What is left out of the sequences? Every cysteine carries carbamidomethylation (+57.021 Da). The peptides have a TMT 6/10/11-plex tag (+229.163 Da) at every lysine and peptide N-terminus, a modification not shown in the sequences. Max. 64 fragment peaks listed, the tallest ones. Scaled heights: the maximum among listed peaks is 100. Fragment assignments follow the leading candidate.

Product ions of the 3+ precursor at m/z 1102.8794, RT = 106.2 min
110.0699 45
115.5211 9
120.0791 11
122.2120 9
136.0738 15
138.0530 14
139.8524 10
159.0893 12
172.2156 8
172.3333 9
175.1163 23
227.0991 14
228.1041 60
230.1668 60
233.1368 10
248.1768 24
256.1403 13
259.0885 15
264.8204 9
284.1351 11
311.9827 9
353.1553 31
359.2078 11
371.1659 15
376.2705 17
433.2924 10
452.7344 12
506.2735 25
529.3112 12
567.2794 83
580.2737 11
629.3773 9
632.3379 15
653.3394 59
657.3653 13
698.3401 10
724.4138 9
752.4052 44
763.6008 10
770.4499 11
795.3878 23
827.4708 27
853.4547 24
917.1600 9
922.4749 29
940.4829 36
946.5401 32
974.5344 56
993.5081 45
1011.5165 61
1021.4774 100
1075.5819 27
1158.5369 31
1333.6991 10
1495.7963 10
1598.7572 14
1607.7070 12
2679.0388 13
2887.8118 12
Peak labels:
mz,ion
175.12,y1
567.28,y5
795.39,y7
1021.48,y9
1158.54,y10
1598.76,y14
359.21,b1
506.27,b2
653.34,b3
752.41,b4
853.45,b5
940.48,b6
1011.52,b7
922.47,b6-H2O
993.51,b7-H2O
724.41,a4
227.10,internal PE
256.14,internal PW-CO
284.14,internal PW
353.16,internal PWS-H2O
371.17,internal PWS
698.34,internal PWSVID
110.07,immonium H
120.08,immonium F
136.07,immonium Y
159.09,immonium W
230.17,cleaved tag
Best candidate: EFFVTSAPWSVIDQQAIHPELN[+0.9840]GATYR
Conf.: high, 90%
Other possibilities: none found
Elemental formula: C149[13C]4H225N36[15N]O45; Theoretical neutral mass: 3305.6560 Da; Precursor mass error: -12.0 ppm; Intensity explained: 62%; Cleavages seen: 13 of 26; Observed mass: 3305.616 Da; Order not shown by the fragments: P8-D13, Q14-I17, P19-E20, L21-N22, G23-Y26

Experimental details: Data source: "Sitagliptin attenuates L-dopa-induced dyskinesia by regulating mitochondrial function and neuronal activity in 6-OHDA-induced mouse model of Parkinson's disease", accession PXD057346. The sample under study is from Mus musculus. Conditions of this sample: run type: fraction series; material: striatum; mixed conditions: vehicle + L-dopa and sitagliptin + L-dopa; fraction: fraction 07. Proteolytic enzyme: trypsin. Spectra from Orbitrap Exploris 240, fragmentation method HCD.